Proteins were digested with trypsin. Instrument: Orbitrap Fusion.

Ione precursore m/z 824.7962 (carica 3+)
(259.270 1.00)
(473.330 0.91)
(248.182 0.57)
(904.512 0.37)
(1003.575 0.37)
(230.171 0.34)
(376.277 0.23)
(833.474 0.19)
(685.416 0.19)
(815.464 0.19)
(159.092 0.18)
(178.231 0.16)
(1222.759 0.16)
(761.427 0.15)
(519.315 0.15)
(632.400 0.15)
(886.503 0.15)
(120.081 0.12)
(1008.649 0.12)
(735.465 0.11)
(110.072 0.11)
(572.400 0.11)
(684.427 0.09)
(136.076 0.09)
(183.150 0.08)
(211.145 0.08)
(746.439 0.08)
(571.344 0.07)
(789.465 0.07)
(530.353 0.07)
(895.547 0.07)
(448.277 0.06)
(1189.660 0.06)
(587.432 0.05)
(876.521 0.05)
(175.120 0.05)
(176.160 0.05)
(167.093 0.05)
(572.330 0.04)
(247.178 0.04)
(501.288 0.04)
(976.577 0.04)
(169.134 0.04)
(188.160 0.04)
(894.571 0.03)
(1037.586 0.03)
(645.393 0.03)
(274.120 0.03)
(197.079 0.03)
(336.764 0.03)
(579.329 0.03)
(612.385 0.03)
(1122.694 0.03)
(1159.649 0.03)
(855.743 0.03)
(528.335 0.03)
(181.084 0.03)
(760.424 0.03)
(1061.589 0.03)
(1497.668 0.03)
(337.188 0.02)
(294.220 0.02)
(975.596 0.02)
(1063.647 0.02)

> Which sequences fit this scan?
[TMT6plex]-FAALNSAVWSGGSFIYVPK[TMT6plex], probability 99%

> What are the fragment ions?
{"y1": 376.277, "y2": 473.330, "y3": 572.400, "y4": 735.465, "b2": 448.277, "b3": 519.315, "b4": 632.400, "b5": 746.439, "b6": 833.474, "b7": 904.512, "b8": 1003.575, "b9": 1189.660, "b6-H2O": 815.464, "b7-H2O": 886.503, "a7": 876.521, "int. WS": 274.120, "immonium F": 120.081, "immonium Y": 136.076, "immonium W": 159.092, "tag ion": 230.171}